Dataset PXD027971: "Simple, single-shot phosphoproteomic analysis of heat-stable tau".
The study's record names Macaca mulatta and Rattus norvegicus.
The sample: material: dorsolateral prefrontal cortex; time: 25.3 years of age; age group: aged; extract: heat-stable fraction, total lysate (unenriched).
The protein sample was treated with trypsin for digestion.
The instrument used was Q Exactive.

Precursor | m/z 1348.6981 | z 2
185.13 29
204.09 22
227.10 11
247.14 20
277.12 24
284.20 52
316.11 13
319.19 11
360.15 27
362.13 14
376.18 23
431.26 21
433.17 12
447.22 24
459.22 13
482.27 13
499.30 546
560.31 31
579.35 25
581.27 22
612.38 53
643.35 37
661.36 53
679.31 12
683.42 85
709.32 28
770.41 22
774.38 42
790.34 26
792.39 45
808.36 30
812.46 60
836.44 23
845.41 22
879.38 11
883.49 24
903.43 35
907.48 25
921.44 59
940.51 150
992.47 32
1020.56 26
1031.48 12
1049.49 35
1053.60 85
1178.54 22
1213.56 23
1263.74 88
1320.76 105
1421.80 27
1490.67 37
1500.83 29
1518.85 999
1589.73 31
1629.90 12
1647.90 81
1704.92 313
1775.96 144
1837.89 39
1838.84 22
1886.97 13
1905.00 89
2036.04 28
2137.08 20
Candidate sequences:
1) AIVFETMEAGEPTGPILGAEALPGGLR, very high, 99%
Modifications: none | Formula: C120H194N30O38S | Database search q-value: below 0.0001 | Measured neutral mass: 2695.382 Da
Explained peaks: y5 499.30 | y6 612.38 | y7 683.42 | y8 812.46 | y9 883.49 | y10 940.51 | y11 1053.60 | y13 1263.74 | y14 1320.76 | y15 1421.80 | y16 1518.85 | y17 1647.90 | y18 1704.92 | y19 1775.96 | y20 1905.00 | y21 2036.04 | y22 2137.08 | b2 185.13 | b3 284.20 | b4 431.26 | b5 560.31 | b6 661.36 | b7 792.39 | b8 921.44 | b9 992.47 | b10 1049.49 | b11 1178.54 | y5-NH3 482.27 | y16-H2O 1500.83 | y17-H2O 1629.90 | y20-H2O 1886.97 | b7-H2O 774.38 | b8-H2O 903.43 | b10-H2O 1031.48 | internal EP 227.10 | internal VF 247.14 | internal FE 277.12 | internal VFE 376.18 | internal TMEA 433.17 | internal PTGPIL 579.35